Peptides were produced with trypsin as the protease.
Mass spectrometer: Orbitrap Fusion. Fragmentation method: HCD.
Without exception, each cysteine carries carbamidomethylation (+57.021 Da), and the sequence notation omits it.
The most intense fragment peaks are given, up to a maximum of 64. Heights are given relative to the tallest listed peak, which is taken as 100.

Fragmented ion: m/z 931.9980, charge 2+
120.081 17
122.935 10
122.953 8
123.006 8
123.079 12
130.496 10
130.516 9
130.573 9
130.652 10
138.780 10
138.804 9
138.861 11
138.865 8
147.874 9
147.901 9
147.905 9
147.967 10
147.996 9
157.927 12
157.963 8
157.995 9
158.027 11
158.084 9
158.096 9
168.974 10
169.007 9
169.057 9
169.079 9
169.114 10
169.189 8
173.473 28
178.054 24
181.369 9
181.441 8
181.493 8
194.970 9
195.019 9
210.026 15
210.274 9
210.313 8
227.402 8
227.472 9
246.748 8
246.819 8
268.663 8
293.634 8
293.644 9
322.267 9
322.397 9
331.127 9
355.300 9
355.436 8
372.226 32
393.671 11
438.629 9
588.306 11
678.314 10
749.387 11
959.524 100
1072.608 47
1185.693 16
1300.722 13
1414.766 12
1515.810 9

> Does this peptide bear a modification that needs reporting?
The answer is no.

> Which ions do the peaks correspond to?
120.081 = imm(F); 331.127 = int. TND; 372.226 = y3+; 588.306 = int. PLFTE; 678.314 = b6+; 749.387 = y6+; 959.524 = y8+; 1072.608 = y9+; 1185.693 = y10+; 1300.722 = y11+; 1414.766 = y12+; 1515.810 = y13+

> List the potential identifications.
ISFTNDILPLFTEPQK
Reliability: 99%
Next best: nothing close

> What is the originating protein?
Putative (Diheme) protein (KsCSTR_35950, Q1Q6M1, Kuenenia stuttgartiensis), residues 55 to 70.

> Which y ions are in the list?
y3, y6, y8, y9, y10, y11, y12 and y13.

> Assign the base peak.
The ion observed at m/z 959.524 is y8+. It represents the last 8 residues (PLFTEPQK), charge 1+.